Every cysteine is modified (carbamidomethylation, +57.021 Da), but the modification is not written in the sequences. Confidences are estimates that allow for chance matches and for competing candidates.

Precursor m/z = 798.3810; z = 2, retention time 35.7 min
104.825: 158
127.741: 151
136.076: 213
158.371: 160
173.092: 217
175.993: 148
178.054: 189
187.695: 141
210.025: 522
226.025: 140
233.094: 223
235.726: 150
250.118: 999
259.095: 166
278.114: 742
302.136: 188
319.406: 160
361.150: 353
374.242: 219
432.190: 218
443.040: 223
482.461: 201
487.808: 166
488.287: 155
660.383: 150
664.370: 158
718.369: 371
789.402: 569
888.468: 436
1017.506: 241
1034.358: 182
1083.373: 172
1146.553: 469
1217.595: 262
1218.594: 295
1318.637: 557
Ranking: {"NYTAEEVATENGAVK": 0.99}
Elemental formula: C67H106N18O27; Calculated monoisotopic mass: 1594.7475 Da; Mass error: -0.0 ppm; Intensity explained: 63%; Bond coverage: 9 of 14; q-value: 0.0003; Residues the ladder does not order: N1-Y2, T9-E10, G12-K15
Ions assigned: y4 374.242, y5 488.287, y7 718.369, y8 789.402, y9 888.468, y10 1017.506, y11 1146.553, y12 1217.595, y13 1318.637, b2 278.114, b3-H2O 361.150, b4-H2O 432.190, a2 250.118, internal TA 173.092, immonium Y 136.076, y12 isotope 1218.594

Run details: The sample was digested using trypsin. MS instrument: Q Exactive | fragmentation: HCD.